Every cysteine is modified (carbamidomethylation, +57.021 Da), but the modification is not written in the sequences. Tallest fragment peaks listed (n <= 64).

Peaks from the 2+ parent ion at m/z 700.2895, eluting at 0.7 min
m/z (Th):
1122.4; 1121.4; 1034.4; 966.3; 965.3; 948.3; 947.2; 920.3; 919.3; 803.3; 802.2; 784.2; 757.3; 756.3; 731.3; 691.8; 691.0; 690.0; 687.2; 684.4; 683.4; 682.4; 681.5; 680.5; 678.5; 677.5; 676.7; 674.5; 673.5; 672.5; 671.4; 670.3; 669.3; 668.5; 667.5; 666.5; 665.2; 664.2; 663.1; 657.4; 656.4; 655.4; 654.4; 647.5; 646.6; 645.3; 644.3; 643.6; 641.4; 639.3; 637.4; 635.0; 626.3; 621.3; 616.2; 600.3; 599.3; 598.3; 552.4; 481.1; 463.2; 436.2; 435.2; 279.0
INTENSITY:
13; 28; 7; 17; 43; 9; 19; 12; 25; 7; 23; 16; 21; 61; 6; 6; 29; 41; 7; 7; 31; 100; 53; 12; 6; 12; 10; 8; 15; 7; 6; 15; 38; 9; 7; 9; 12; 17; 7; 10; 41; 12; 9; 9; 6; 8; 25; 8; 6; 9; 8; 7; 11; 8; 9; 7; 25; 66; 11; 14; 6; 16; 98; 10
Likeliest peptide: YDSDYSAYPYR - 0.99
PTMs: none | Elemental formula: C64H82N14O22 | Calculated monoisotopic mass: 1398.5728 Da | Precursor neutral mass: 1398.564 Da
Explained peaks: b2 279.0, y3 435.2, y3 iso1 436.2, b4-H2O 463.2, b4 481.1, y4 598.3, y4 iso1 599.3, a5 616.2, b5 644.3, b5 iso1 645.3, y5 669.3, y5 iso1 670.3, b6 731.3, y6 756.3, y6 iso1 757.3, b7-H2O 784.2, b7 802.2, b7 iso1 803.3, y7 919.3, y7 iso1 920.3, b8-H2O 947.2, b8-H2O iso1 948.3, b8 965.3, b8 iso1 966.3, y9 1121.4, y9 iso1 1122.4

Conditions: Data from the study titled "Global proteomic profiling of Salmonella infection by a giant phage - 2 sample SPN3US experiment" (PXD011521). Proteins were proteolysed with trypsin. The instrument used was LTQ Orbitrap Velos. Fragment tolerance: 0.5 m/z.